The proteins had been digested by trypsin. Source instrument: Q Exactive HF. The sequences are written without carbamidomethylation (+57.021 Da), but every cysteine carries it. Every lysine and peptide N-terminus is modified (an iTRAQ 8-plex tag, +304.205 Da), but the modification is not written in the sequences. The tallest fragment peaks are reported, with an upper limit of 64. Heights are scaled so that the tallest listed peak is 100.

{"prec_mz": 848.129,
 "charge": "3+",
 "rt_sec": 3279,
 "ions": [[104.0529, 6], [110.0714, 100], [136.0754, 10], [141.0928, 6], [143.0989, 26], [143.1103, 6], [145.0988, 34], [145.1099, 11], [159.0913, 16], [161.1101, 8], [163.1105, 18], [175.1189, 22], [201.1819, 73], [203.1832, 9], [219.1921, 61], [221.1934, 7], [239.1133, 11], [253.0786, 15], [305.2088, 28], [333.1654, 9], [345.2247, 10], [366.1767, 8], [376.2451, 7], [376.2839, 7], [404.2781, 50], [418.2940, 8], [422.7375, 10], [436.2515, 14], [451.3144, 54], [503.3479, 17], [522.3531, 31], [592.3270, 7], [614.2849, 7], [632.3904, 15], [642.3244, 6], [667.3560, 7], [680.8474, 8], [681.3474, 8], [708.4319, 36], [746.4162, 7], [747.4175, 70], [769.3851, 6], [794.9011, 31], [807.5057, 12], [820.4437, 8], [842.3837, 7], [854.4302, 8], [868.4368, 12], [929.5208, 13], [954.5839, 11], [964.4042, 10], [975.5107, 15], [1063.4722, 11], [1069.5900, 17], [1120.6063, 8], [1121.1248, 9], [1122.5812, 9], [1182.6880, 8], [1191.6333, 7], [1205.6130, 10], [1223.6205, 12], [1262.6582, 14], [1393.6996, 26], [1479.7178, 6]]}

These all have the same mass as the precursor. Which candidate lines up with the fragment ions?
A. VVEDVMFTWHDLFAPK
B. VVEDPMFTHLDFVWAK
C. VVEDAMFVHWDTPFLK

Candidate B. Matched fragment ions of the b and y series: 5 for A, 17 for B and 5 for C.

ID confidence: high, 99%
Peak labels: imm M 104.0529, imm H 110.0714, imm W 159.0913, internal TH 239.1133, internal HLD 366.1767, a1 376.2839, b1 404.2781, y1 451.3144, b2 503.3479, y2 522.3531, b3 632.3904, b9 2+ 680.8474, b9 2+ M+1 681.3474, y3 708.4319, b4 747.4175, b11 2+ 794.9011, y4 807.5057, b12 2+ 868.4368, y5 954.5839, b6 975.5107, y6 1069.5900, b7 1122.5812, y7 1182.6880, b8-H2O 1205.6130, b8 1223.6205